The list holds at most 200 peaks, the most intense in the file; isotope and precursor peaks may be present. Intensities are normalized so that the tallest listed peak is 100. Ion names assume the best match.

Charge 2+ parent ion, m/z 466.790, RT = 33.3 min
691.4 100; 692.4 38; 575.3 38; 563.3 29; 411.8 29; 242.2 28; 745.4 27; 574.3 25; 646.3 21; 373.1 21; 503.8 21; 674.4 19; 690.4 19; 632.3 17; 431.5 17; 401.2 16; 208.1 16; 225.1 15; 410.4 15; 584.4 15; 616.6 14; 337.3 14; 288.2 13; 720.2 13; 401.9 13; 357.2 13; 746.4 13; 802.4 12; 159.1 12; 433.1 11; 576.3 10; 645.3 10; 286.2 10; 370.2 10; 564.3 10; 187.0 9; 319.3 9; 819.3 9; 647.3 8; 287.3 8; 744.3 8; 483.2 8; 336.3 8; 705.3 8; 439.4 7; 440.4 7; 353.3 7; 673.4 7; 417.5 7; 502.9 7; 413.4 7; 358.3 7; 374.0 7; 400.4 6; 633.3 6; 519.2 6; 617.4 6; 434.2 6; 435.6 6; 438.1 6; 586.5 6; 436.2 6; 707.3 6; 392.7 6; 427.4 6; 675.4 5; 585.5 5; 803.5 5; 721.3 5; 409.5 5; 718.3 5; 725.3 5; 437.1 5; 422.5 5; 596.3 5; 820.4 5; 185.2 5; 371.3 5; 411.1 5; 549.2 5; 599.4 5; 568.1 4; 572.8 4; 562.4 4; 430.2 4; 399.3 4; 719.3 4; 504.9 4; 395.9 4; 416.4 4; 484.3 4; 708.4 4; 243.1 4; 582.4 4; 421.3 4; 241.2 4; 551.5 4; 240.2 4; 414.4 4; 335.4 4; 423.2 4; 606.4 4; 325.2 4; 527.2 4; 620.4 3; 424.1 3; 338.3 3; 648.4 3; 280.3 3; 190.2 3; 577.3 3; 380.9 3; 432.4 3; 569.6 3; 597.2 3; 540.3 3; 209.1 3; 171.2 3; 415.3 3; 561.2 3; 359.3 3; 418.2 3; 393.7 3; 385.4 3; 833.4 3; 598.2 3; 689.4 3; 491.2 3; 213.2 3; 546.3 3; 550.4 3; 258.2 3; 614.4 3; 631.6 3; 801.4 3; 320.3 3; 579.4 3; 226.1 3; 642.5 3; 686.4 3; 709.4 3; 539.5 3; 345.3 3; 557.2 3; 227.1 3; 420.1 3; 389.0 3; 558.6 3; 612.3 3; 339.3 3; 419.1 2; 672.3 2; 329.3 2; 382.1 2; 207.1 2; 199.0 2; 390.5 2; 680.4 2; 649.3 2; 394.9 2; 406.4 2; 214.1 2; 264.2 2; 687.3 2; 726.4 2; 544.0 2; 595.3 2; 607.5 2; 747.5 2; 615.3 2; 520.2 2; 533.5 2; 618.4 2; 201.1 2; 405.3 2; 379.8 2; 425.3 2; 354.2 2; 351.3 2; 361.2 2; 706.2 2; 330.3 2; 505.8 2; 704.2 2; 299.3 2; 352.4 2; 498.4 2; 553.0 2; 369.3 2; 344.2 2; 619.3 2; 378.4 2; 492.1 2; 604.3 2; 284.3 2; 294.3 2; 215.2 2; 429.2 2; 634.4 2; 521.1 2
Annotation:
208.1	y2+ +GK(+4.03)
337.3	y3+ +E
563.3	y5+ +II
691.4	y6+ +Q
819.3	y7+ +Q
410.4	y7++
242.2	b2+ +IQ
370.2	b3+ +Q
596.3	b5+ +II
725.3	b6+ +E
674.4	y6-NH3+
802.4	y7-NH3+
225.1	b2-NH3+
564.3	y5+ isotope
675.4	y6-NH3+ isotope
692.4	y6+ isotope
726.4	b6+ isotope
803.5	y7-NH3+ isotope
820.4	y7+ isotope
Matches:
* IQQIIEGK(+4.03) (prob. 99%)
Molecular formula: C41H69[2H]4N11O13; Share of listed intensity explained: 26%; Backbone bonds with an ion: 5 of 7; Species: Homo sapiens; Precursor neutral mass: 931.565 Da

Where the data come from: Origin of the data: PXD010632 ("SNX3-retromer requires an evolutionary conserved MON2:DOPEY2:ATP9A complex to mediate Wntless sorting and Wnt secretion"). Biological source: Homo sapiens. Experimental condition: strain: RPE-1; material: cell lysate; extract: GFP nanotrap immunoprecipitation; silac channels: GFP (light), GFP-SNX3 (medium), GFP-SNX12 (heavy). For digestion, trypsin was used. The instrument was LTQ Orbitrap Velos, and the fragmentation method was CID. The fragment scans are low resolution (about ±0.5 m/z).